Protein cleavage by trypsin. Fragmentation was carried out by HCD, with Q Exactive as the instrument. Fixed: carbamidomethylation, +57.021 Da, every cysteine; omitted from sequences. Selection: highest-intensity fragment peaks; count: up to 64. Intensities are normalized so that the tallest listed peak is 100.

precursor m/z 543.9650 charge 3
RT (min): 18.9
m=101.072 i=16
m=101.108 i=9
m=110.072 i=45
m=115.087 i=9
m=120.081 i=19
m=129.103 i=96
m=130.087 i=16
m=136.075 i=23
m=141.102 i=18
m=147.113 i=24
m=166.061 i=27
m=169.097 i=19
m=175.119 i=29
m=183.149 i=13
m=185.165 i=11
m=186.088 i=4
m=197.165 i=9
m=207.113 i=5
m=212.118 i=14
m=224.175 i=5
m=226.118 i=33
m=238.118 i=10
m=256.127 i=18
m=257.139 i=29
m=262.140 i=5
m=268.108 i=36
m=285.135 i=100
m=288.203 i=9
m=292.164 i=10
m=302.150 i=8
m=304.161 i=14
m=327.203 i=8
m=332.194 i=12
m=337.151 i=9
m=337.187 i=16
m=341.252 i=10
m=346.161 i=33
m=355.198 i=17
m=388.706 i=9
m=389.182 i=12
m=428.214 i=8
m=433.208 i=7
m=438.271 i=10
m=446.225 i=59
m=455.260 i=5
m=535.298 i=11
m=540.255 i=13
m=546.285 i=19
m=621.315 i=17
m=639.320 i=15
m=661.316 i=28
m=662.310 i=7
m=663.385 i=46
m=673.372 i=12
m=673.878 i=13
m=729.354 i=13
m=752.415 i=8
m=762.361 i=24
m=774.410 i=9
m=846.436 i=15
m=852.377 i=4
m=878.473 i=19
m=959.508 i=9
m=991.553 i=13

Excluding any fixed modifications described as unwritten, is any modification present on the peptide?
No, none.

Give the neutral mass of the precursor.
With 1.00728 as the proton mass, (m/z − 1.00728) × 3 = 1628.873 Da.

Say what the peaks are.
147.113 y1, 438.271 y3, 663.385 y5, 332.194 y5++, 878.473 y7, 991.553 y8, 673.372 y12++, 285.135 b2, 540.255 b5, 639.320 b6, 752.415 b7, 129.103 y1-H2O, 130.087 y1-NH3, 774.410 y6-NH3, 621.315 b6-H2O, 257.139 a2, 238.118 PAS-H2O internal, 256.127 PAS internal, 355.198 PASV internal, 389.182 PQY internal, 101.072 Imm-Q, 101.108 Imm-K, 110.072 Imm-H, 120.081 Imm-F, 136.075 Imm-Y, 673.878 y12++ 13C

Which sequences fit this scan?
#1 FHPASVLSQPQYKK (high, 99%)

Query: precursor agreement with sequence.
Expected m/z 543.9631; deviation +3.5 ppm.